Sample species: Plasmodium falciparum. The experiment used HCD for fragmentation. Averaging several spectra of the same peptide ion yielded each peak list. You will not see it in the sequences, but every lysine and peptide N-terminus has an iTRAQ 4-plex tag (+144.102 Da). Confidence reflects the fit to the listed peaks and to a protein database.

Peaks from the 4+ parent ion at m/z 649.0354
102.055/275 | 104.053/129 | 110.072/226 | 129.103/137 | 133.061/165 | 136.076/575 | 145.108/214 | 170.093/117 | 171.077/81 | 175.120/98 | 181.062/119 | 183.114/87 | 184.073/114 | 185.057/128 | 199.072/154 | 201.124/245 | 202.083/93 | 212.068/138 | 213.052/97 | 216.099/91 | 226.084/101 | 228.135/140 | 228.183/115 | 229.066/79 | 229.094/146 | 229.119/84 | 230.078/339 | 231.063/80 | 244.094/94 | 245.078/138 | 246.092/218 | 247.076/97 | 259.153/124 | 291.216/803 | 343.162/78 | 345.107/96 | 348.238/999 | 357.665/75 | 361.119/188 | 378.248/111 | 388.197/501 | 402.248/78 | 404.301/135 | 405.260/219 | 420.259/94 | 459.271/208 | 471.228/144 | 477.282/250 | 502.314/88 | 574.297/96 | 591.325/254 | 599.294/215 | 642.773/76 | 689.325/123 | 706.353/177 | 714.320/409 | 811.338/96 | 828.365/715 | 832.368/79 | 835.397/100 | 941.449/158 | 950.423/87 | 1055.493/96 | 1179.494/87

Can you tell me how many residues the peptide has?
Length: 20 residues.

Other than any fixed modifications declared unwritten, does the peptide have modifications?
No, there is none to report.

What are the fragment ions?
291.216 (y(1) +K), 348.238 (y(2) +G), 477.282 (y(3) +E), 591.325 (y(4) +N), 706.353 (y(5) +D), 835.397 (y(6) +E), 950.423 (y(7) +D), 1179.494 (y(9) +ND), 259.153 (b(1) +N), 388.197 (b(2) +E), 599.294 (b(4) +PN), 714.320 (b(5) +D), 828.365 (b(6) +N), 941.449 (b(7) +I), 1055.493 (b(8) +N), 459.271 (y(3)-H2O), 574.297 (y(4)-NH3), 689.325 (y(5)-NH3), 811.338 (b(6)-NH3), 201.124 (internal-DI-CO), 202.083 (internal-ND-CO), 216.099 (internal-NE-CO), 226.084 (internal-NE-H2O), 228.135 (internal-NI), 229.119 (internal-DI), 230.078 (internal-ND), 231.063 (internal-DD), 244.094 (internal-NE), 245.078 (internal-DE), 246.092 (internal-NM), 247.076 (internal-MD), 343.162 (internal-DNI), 345.107 (internal-NDD), 361.119 (internal-NMD), 102.055 (Imm-E), 104.053 (Imm-M), 145.108 (intact tag)

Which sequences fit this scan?
NEPNDNINMDINDDEDNEGK
Confidence: 0.99

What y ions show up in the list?
y1, y2, y3, y4, y5, y6, y7 and y9.